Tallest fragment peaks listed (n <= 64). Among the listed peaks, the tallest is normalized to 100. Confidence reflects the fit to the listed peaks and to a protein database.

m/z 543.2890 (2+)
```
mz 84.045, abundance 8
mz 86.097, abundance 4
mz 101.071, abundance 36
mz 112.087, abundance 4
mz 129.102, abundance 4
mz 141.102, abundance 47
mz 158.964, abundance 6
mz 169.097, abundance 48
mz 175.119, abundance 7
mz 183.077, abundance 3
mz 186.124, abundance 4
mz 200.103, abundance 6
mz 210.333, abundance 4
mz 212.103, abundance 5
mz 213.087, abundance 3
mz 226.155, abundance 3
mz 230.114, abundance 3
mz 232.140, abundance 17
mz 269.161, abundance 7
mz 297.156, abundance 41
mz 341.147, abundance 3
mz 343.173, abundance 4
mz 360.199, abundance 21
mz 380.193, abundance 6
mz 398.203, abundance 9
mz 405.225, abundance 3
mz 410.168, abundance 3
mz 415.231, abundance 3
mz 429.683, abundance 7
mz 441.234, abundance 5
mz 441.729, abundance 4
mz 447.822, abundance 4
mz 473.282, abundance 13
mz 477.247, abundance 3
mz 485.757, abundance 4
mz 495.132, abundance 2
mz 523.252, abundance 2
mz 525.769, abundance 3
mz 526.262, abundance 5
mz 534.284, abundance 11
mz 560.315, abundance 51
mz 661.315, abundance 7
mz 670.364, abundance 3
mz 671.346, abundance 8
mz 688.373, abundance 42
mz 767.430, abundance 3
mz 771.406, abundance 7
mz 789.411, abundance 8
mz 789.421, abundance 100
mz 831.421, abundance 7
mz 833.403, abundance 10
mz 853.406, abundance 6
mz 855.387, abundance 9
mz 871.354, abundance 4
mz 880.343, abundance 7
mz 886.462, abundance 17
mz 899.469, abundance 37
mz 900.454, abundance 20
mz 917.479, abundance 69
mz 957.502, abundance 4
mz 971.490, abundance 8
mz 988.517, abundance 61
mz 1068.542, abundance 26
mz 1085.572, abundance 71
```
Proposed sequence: PAQTQSIQGR
P(correct): 99%
Other contenders: nothing close
Modified residues: none; Formula: C44H76N16O16; Calculated monoisotopic mass: 1084.5625 Da; Error: +0.9 ppm; Bond coverage: 9 of 9; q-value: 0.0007; Protein match: Putative Surface associated S-layer protein (NCAV_0187, A0A2K5AP30); Taxon: Candidatus Nitrosocaldus; Order taken from the database: none
Peak annotations:
| m/z | ion |
|---|---|
| 84.045 | Q-NH3 immonium |
| 86.097 | L/I immonium |
| 101.071 | Q immonium |
| 112.087 | R-NH3 immonium |
| 141.102 | a2 |
| 169.097 | b2 |
| 175.119 | y1 |
| 200.103 | int AQ |
| 212.103 | int QT-H2O |
| 230.114 | int QT |
| 232.140 | y2 |
| 269.161 | a3 |
| 297.156 | b3 |
| 343.173 | y3-NH3 |
| 360.199 | y3 |
| 380.193 | b4-H2O |
| 398.203 | b4 |
| 473.282 | y4 |
| 485.757 | y9-H2O²⁺ |
| 526.262 | b5 |
| 534.284 | prec-H2O²⁺ |
| 560.315 | y5 |
| 670.364 | y6-H2O |
| 671.346 | y6-NH3 |
| 688.373 | y6 |
| 771.406 | y7-H2O |
| 789.421 | y7 |
| 899.469 | y8-H2O |
| 900.454 | y8-NH3 |
| 917.479 | y8 |
| 971.490 | y9-NH3 |
| 988.517 | y9 |
| 1085.572 | prec |

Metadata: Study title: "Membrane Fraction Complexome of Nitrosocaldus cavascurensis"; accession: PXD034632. Organism: Candidatus Nitrosocaldus cavascurensis. Experimental condition: material: cell membrane fraction; medium: freshwater medium with 1 mM ammonium chloride and 1 mM pyruvate; setting: bioreactor batch culture at 68 °C, pH 7.0; extract: n-dodecyl-beta-D-maltoside solubilized membrane proteins, blue-native PAGE gel bands. Digested with trypsin. For these measurements the instrument was Q Exactive HF. Processing: isotope clusters collapsed and converted to charge 1; other peaks left as measured.